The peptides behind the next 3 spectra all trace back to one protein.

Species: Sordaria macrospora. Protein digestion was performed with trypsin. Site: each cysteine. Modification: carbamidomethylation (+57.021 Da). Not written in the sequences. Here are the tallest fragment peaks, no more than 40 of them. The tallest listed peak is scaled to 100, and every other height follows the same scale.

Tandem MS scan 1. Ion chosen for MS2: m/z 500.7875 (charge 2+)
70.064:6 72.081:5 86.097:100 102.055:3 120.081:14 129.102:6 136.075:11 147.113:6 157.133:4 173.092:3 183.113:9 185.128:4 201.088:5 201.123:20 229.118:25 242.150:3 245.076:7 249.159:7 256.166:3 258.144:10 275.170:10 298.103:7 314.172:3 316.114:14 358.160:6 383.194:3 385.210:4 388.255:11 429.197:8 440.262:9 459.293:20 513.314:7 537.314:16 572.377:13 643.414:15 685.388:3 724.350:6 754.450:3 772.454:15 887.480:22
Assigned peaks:
m/z 86.097: imm. L/I
m/z 102.055: imm. E
m/z 129.102: y1-H2O
m/z 147.113: y1
m/z 157.133: internal AI-CO
m/z 173.092: internal EA-CO
m/z 185.128: internal AI
m/z 201.088: internal EA
m/z 201.123: a2
m/z 229.118: b2
m/z 242.150: internal LQ
m/z 245.076: internal DE
m/z 256.166: internal AIA
m/z 258.144: y2-NH3
m/z 275.170: y2
m/z 298.103: internal DEA-H2O
m/z 314.172: internal EAI
m/z 316.114: internal DEA
m/z 358.160: b3
m/z 385.210: internal EAIA
m/z 388.255: y3
m/z 429.197: b4
m/z 459.293: y4
m/z 572.377: y5
m/z 643.414: y6
m/z 754.450: y7-H2O
m/z 772.454: y7
m/z 887.480: y8
Ranking:
1. IDEAIALQK (99%)

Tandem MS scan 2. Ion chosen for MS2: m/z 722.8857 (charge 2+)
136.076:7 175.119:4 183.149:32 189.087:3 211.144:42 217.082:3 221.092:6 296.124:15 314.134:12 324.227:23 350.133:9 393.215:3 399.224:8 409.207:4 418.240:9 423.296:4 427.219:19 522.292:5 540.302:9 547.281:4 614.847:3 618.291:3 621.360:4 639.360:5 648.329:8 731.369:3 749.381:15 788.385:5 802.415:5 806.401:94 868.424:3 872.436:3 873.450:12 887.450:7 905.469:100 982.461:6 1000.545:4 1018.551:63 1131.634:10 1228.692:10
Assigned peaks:
m/z 175.119: y1
m/z 183.149: internal PI-CO
m/z 189.087: a2
m/z 211.144: internal PI
m/z 217.082: b2
m/z 296.124: b3-H2O
m/z 314.134: b3
m/z 324.227: internal PII
m/z 399.224: a4
m/z 409.207: b4-H2O
m/z 418.240: y4
m/z 423.296: internal PIIV
m/z 427.219: b4
m/z 522.292: b5-H2O
m/z 540.302: b5
m/z 547.281: y5
m/z 614.847: y12++
m/z 621.360: b6-H2O
m/z 648.329: y6
m/z 731.369: y7-H2O
m/z 749.381: y7
m/z 788.385: y8-H2O
m/z 806.401: y8
m/z 887.450: y9-H2O
m/z 905.469: y9
m/z 1000.545: y10-H2O
m/z 1018.551: y10
m/z 1131.634: y11
m/z 1228.692: y12
Ranking:
1. DTPIIVGTTEGSVR (99%)
Likely co-fragmented peptide: YGEINNDFVM[+15.9949]VK [z=2] - b2 221.092, b3 350.133, y3 393.215, y7 868.424, y8 982.461

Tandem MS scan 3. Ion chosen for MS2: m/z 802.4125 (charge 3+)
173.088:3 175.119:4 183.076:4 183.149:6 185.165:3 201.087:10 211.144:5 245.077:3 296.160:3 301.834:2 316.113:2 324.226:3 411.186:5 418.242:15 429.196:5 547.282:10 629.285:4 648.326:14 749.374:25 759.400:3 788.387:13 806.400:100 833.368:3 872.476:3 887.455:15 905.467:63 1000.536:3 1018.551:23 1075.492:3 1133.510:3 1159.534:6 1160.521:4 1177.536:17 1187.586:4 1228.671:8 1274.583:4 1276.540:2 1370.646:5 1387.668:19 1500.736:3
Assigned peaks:
m/z 175.119: y1
m/z 183.076: b2-H2O
m/z 183.149: internal PI-CO
m/z 201.087: b2
m/z 211.144: internal PI
m/z 245.077: internal DE
m/z 296.160: b3-H2O
m/z 316.113: internal DEA
m/z 324.226: internal PII
m/z 411.186: b4-H2O
m/z 418.242: y4
m/z 429.196: b4
m/z 547.282: y5
m/z 629.285: b6
m/z 648.326: y6
m/z 749.374: y7
m/z 759.400: y22+++
m/z 788.387: y8-H2O
m/z 806.400: y8
m/z 833.368: b8
m/z 887.455: y9-H2O
m/z 905.467: y9
m/z 1000.536: y10-H2O
m/z 1018.551: y10
m/z 1159.534: b11-H2O
m/z 1160.521: b11-NH3
m/z 1177.536: b11
m/z 1228.671: y12
m/z 1274.583: b12
m/z 1370.646: b13-NH3
m/z 1387.668: b13
m/z 1500.736: b14
Ranking:
1. EALDEAGFKDTPIIVGTTEGSVR (99%)

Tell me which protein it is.
Dihydrodipicolinate synthase (SMACR_06596, A0A8S8ZZ58).

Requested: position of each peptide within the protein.
EALDEAGFKDTPIIVGTTEGSVR (83-105), DTPIIVGTTEGSVR (92-105), IDEAIALQK (259-267).

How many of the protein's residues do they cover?
Out of 327 residues, 32; that is 10%.